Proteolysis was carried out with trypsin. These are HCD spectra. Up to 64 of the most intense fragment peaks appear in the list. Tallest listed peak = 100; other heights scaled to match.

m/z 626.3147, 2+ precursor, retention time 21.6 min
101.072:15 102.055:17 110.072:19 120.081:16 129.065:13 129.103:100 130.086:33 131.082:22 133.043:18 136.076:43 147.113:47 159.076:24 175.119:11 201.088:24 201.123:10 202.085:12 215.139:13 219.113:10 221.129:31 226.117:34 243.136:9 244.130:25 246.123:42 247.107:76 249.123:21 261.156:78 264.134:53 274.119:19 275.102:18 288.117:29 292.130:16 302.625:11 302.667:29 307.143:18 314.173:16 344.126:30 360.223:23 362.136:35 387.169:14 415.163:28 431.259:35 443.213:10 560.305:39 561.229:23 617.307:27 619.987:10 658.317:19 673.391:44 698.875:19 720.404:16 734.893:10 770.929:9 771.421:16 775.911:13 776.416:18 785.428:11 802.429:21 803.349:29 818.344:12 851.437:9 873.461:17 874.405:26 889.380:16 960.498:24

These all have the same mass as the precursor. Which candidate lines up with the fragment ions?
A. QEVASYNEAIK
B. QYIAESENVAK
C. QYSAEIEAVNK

C: QYSAEIEAVNK. The b and y ion matches total 1 for A, 5 for B and 10 for C.

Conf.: 99%
Fragment assignments:
* 129.103 = y1-18
* 261.156 = y2
* 264.134 = a2
* 147.113 = y1
* 673.391 = y6
* 136.076 = immonium Y
* 560.305 = y5
* 431.259 = y4
* 362.136 = b3-17
* 130.086 = y1-17
* 803.349 = b7-18
* 288.117 = int SAE
* 617.307 = parent-18^2
* 874.405 = b8-18
* 244.130 = y2-17
* 201.088 = int AE
* 159.076 = int SA
* 960.498 = y9
* 561.229 = b5-18
* 360.223 = y3
* 131.082 = int SA-28
* 802.429 = y7
* 274.119 = b2-18
* 275.102 = b2-17
* 873.461 = y8
* 102.055 = immonium E
* 292.130 = b2
* 314.173 = int AEI
* 101.072 = a1
* 215.139 = int EI-28
* 443.213 = int AEIE
* 243.136 = int EI